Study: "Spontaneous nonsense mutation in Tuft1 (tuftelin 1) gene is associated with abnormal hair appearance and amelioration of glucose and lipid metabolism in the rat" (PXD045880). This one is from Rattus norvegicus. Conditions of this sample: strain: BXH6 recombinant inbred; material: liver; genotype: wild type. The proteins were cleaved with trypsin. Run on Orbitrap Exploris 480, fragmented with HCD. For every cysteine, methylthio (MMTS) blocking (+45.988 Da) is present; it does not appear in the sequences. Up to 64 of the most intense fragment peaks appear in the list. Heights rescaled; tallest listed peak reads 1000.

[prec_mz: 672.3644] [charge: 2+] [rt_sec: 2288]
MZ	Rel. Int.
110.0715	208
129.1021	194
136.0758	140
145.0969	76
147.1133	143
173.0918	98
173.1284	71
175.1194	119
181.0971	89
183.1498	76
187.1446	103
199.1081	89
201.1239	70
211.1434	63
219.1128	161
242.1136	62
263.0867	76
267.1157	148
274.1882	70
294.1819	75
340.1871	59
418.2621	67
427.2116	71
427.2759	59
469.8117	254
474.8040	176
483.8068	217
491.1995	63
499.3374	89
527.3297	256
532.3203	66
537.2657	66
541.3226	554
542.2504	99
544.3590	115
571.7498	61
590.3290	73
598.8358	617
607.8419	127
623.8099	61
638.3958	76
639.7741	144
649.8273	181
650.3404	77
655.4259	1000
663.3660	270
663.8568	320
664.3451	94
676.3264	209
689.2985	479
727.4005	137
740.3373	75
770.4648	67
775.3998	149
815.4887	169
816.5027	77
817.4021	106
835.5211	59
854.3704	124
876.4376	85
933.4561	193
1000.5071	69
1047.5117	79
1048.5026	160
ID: RGVTIKPTIDDE, probability 99%
Mods: none | Elemental formula: C57H98N16O21 | Calculated mass: 1342.7092 Da | Explained intensity: 44% | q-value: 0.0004 | From protein: Eukaryotic translation initiation factor 2 subunit 3, Y-linked (Eif2s3y, C9WPN6) | Protein's organism: Rattus norvegicus
Assignments: 263.0867 is y2, 491.1995 is y4, 689.2985 is y6, 817.4021 is y7, 527.3297 is b5, 655.4259 is b6, 483.8068 is b9^2, 541.3226 is b10^2, 598.8358 is b11^2, 638.3958 is b6-NH3, 835.5211 is b8-H2O, 418.2621 is b8-H2O^2, 474.8040 is b9-H2O^2, 532.3203 is b10-H2O^2, 499.3374 is a5, 173.1284 is internal VT-CO, 181.0971 is internal PT-H2O, 199.1081 is internal PT, 201.1239 is internal VT